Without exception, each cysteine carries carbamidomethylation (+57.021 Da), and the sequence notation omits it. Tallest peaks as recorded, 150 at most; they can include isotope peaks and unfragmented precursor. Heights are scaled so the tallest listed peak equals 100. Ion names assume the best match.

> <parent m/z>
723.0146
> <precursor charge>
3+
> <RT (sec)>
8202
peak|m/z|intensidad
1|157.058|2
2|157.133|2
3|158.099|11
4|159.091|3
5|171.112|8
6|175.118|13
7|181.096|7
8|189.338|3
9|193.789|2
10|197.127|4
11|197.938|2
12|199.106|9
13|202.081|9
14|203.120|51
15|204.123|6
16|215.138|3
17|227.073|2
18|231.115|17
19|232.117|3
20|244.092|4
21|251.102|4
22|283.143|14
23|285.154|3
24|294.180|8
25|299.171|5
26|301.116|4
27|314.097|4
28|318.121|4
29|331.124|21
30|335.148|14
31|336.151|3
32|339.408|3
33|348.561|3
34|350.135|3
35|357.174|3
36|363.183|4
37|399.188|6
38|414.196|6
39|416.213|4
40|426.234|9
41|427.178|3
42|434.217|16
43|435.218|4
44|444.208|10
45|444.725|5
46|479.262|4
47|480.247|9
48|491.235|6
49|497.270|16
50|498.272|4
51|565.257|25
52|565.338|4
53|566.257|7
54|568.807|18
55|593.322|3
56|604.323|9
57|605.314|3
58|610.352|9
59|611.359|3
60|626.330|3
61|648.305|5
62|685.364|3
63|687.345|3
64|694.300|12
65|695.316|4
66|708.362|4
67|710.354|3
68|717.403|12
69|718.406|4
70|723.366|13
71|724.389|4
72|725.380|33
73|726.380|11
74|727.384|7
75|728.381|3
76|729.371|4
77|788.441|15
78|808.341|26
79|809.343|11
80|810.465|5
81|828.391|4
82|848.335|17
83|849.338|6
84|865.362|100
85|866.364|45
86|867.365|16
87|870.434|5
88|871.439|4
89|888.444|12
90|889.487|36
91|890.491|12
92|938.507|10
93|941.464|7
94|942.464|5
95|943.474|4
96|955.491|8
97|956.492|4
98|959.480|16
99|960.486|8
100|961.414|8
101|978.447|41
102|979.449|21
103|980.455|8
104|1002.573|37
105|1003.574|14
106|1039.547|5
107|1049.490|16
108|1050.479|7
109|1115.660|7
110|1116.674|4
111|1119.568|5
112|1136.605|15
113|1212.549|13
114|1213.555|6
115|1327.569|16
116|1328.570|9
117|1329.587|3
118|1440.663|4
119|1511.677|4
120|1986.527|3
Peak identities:
- 175.12: y1 +R
- 335.15: y2 +C
- 434.22: y3 +V
- 565.26: y4 +M
- 694.30: y5 +E
- 808.34: y6 +N
- 865.36: y7 +G
- 978.45: y8 +L
- 1049.49: y9 +A
- 1212.55: y10 +Y
- 1327.57: y11 +N(+0.98)
- 1440.66: y12 +I
- 1511.68: y13 +A
- 231.12: b2 +MV
- 955.49: b9
- 318.12: y2-NH3
- 848.34: y7-NH3
- 961.41: y8-NH3
- 710.35: b7-NH3
- 203.12: a2
- 171.11: internal LG
- 181.10: internal PT-H2O
- 197.13: internal VP
- 199.11: internal PT
- 215.14: internal TI
- 244.09: internal NE
- 285.15: internal LGN
- 299.17: internal INA
- 301.12: internal GNE
- 350.14: internal N(+0.98)YA
- 414.20: internal NAIN(+0.98)
- 426.23: internal PTIN
- 497.27: internal PTINA
- 610.35: internal PTINAI
- 204.12: a2 M+1
- 232.12: b2 M+1
- 336.15: y2 M+1
- 435.22: y3 M+1
- 498.27: internal PTINA M+1
- 566.26: y4 M+1
- 611.36: internal PTINAI M+1
- 809.34: y6 M+1
- 849.34: y7-NH3 M+1
- 866.36: y7 M+1
- 867.37: y7 M+2
- 956.49: b9 M+1
- 979.45: y8 M+1
- 980.46: y8 M+2
- 1213.56: y10 M+1
- 1328.57: y11 M+1
Peptide call: MVPTINAIN(+0.98)YALGNEMVCR
Confidence in the match: 98%
Formula: C92H151N25O29S3
Calculated monoisotopic mass: 2166.0272 Da
Mass error: -2.4 ppm
Matched intensity: 55%
Bond coverage: 14 of 18
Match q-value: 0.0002
Organism: Homo sapiens
Neutral mass: 2166.022 Da
Order taken from the database: M1-V2, P3-N6

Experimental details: The sample originates from Homo sapiens. The sample: material: retinal pigment epithelium, organelle-enriched fraction; clinical group: no AMD (Minnesota Grading System stage 1). The sample was digested using trypsin. The experiment used Orbitrap Fusion Lumos as its mass spectrometer.